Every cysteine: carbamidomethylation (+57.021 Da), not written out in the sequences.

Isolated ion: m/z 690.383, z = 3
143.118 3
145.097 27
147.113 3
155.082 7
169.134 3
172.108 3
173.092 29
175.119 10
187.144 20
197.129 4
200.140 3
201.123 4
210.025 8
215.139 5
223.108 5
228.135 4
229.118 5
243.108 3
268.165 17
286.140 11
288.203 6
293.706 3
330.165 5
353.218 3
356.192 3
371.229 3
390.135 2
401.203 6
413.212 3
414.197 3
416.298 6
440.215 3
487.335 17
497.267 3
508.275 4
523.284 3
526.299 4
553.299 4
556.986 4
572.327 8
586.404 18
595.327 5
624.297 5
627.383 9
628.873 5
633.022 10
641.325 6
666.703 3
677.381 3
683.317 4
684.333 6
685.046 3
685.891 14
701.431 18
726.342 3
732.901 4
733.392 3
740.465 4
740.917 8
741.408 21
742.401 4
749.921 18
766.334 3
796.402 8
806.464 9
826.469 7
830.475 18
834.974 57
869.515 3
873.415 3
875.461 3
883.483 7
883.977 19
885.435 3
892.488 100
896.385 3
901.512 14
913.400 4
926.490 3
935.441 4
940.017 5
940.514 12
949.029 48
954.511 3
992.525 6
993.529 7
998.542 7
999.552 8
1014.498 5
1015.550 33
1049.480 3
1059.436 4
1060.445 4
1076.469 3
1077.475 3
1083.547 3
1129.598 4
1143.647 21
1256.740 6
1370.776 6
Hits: {"ATIDGLQNLKNAEDVAKLR": 0.99}
Modifications: none
Elemental formula: C88H153N27O30
Bonds covered: 18 of 18
Protein: Small ribosomal subunit protein uS5 (rpsE, P66578)
Order not shown by the fragments: none
Assigned peaks:
* 145.10 = a2
* 155.08 = b2-H2O
* 173.09 = b2
* 175.12 = y1
* 187.14 = int(TI-CO)
* 197.13 = int(TI-H2O)
* 200.14 = y3-NH3^2+
* 201.12 = int(ID-CO)
* 215.14 = int(TI)
* 228.14 = int(NL)
* 229.12 = int(ID)
* 243.11 = int(QN)
* 268.17 = b3-H2O
* 286.14 = int(IDG)
* 288.20 = y2
* 293.71 = y5^2+
* 330.17 = int(TID)
* 356.19 = int(LQN)
* 401.20 = b4
* 413.21 = int(GLQN)
* 414.20 = int(DGLQ)
* 416.30 = y3
* 440.22 = b5-H2O
* 487.34 = y4
* 553.30 = b6-H2O
* 572.33 = y10^2+
* 586.40 = y5
* 595.33 = y16^3+
* 628.87 = y11^2+
* 633.02 = y17^3+
* 666.70 = y18^3+
* 677.38 = y12-NH3^2+
* 685.89 = y12^2+
* 701.43 = y6
* 740.92 = y13-H2O^2+
* 741.41 = y13-NH3^2+
* 749.92 = y13^2+
* 806.46 = y14^2+
* 826.47 = y15-NH3^2+
* 830.48 = y7
* 834.97 = y15^2+
* 883.98 = y16-NH3^2+
* 892.49 = y16^2+
* 901.51 = y8
* 926.49 = b9
* 940.02 = y17-H2O^2+
* 940.51 = y17-NH3^2+
* 949.03 = y17^2+
* 999.55 = y18^2+
* 1015.55 = y9
* 1143.65 = y10
* 1256.74 = y11
* 1370.78 = y12

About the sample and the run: The sample was obtained from Staphylococcus aureus. Cytoplasmic protein extracts from cells grown 6 h, trypsin digestion, label-free spectral count nanoLC-MS/MS (TripleTOF 5600 or Q Exactive), in triplicate. The sample: material: cytoplasmic proteins; method: label-free nanoLC-MS/MS. Protease used: trypsin.